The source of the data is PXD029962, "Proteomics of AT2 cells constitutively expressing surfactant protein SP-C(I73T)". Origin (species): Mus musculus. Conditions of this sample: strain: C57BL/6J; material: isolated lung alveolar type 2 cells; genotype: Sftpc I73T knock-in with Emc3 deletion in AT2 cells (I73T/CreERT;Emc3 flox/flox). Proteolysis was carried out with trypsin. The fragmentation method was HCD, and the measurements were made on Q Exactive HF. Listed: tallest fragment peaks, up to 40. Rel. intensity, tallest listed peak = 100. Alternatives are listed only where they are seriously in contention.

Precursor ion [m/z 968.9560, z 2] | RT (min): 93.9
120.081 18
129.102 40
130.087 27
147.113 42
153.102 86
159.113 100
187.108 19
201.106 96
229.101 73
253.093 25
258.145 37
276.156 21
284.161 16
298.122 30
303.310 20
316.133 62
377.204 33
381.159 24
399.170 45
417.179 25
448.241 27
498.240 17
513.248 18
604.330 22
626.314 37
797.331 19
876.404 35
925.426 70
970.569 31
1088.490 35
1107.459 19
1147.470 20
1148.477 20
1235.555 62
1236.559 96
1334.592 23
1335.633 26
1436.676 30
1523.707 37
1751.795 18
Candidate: SVPMSTVFYPSDGVATEK + a sodium ion in place of a proton (+21.982 Da) (site open)
Assignment confidence: 90%
Precursor neutral mass: 1935.897 Da
Peak annotations:
- 120.08: imm(F)
- 129.10: y1-H2O
- 130.09: y1-NH3
- 147.11: y1
- 159.11: a2
- 187.11: b2
- 258.15: y2-H2O
- 276.16: y2
- 284.16: b3
- 298.12: int(PMS-H2O)
- 316.13: int(PMS)
- 377.20: y3
- 417.18: int(PMST)
- 448.24: y4
- 604.33: y6
- 925.43: y9
- 1088.49: y10
- 1235.56: y11